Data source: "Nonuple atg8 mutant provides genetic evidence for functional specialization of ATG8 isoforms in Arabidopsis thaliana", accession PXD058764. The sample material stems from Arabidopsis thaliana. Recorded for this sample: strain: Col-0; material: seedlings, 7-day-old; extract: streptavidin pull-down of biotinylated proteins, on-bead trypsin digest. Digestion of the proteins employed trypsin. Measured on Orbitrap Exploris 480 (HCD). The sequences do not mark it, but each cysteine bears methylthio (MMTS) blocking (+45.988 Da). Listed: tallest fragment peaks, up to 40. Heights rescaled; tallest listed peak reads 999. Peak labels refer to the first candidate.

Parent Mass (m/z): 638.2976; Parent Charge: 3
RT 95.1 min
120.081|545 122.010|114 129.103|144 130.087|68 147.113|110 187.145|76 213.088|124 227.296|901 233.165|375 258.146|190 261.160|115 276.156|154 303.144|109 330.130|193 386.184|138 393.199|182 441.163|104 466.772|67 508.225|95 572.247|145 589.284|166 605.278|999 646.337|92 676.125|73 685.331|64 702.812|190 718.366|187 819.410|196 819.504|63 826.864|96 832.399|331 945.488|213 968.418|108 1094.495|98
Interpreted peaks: -
Rank 1: unassigned
Precursor neutral mass: 1911.871 Da